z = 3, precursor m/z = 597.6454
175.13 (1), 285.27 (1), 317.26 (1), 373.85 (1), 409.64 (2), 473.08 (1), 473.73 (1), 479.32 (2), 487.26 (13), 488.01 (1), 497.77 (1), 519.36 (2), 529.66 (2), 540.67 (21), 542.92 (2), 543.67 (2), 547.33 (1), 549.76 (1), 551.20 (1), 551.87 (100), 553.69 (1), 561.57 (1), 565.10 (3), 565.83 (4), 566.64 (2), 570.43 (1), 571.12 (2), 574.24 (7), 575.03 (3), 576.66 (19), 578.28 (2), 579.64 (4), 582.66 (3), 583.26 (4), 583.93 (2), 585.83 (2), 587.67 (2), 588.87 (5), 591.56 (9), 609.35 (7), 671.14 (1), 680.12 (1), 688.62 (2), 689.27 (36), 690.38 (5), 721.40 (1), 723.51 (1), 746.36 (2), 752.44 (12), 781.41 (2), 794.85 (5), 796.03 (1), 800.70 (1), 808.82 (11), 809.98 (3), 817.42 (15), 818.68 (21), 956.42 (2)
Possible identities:
1) [TMT6plex]-SQEDGARPTTSSGLR, confident, 99%
Modifications: a TMT 6/10/11-plex tag on the N-terminus | Chemical formula: C69[13C]4H124N23[15N]O28 | Precursor error: +1.2 ppm | Bonds covered: 7 of 14 | Protein's organism: Paratrimastix pyriformis | Order taken from the database: S1-E3, G5-A6, P8-T10, S11-G13
Matched peaks: y5+ at 519.36, y8+ +PTT at 818.68, y11++ +GAR at 551.87, y12++ +D at 609.35, b3+ +[TMT6plex]-SQE at 574.24, b4+ +D at 689.27, b6+ +GA at 817.42, b7++ +R at 487.26, b13++ at 752.44, b14++ +L at 808.82, b4+ iso1 at 690.38

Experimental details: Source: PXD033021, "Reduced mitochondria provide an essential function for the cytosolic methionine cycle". Derived from Paratrimastix pyriformis. enzyme=trypsin. How were the spectra acquired? On Orbitrap Fusion, using CID. Fragment m/z values are accurate only to about 0.5.